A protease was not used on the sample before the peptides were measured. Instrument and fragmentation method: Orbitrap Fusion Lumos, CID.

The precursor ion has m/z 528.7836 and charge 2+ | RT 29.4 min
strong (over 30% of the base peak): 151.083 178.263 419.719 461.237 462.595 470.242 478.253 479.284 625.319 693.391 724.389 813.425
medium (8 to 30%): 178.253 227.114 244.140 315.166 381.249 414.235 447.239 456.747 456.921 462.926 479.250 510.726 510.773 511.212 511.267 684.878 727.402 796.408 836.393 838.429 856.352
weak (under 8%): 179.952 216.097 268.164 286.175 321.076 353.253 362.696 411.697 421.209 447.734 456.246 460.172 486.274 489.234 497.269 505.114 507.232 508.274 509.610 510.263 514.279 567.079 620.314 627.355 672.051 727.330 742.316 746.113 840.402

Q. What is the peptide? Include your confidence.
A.
1. SRPHFVNTV, confident, 99%

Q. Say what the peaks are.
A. int NT (216.097), b2-NH3 (227.114), b2 (244.140), y3-H2O (315.166), b6^2 (362.696), y4-H2O (414.235), b7^2 (419.719), b8-H2O^2 (461.237), b8^2 (470.242), b4 (478.253), b5 (625.319), b6 (724.389), y7 (813.425), b7 (838.429)

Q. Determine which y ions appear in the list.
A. y7.